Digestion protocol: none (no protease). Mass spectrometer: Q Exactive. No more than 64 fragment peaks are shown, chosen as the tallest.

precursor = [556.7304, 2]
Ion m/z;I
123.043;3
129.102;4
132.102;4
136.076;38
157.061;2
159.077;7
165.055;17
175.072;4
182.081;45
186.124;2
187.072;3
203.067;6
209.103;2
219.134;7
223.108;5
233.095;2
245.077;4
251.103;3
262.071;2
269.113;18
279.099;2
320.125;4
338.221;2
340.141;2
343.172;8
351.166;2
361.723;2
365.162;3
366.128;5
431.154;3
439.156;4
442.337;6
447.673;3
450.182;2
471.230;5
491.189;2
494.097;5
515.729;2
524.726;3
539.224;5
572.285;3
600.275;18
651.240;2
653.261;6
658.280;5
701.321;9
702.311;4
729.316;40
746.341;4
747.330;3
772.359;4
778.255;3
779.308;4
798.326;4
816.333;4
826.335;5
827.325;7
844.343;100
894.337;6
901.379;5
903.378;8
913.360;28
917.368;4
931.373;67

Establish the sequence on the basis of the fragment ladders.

For the precursor at m/z 556.7304 in charge state 2+, the neutral mass is 1111.446 Da.

b-ion series, N-terminus onward, starting at 1.007 (a proton):
b ion 187.072: +186.065 = a gap (could be W, or A + D, or E + G, in either order)
b ion 343.172: +156.100 = R
b ion 471.230: +128.058 = Q
b ion 600.275: +129.045 = E
b ion 729.316: +129.041 = E
b ion 844.343: +115.027 = D
b ion 931.373: +87.030 = S
MH+ less water exceeds the last b ion by 163.07, corresponding to Y

These steps get as far as [186.065 Da]RQEEDSY, leaving the gaps open.

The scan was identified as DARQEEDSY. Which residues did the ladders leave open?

Gap 186.065 -> DA (186.064)
Its calculated mass is 1111.442 Da, and the precursor gives 1111.446.

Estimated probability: 99%
Ions assigned: 136.076 (immonium Y), 159.077 (a2), 175.072 (internal-DS-CO), 182.081 (y1), 187.072 (b2), 203.067 (internal-DS), 245.077 (internal-ED), 251.103 (y2-H2O), 269.113 (y2), 343.172 (b3), 365.162 (b6 2+), 366.128 (y3-H2O), 471.230 (b4), 600.275 (b5), 701.321 (a6), 729.316 (b6), 826.335 (b7-H2O), 844.343 (b7), 903.378 (a8), 913.360 (b8-H2O), 931.373 (b8)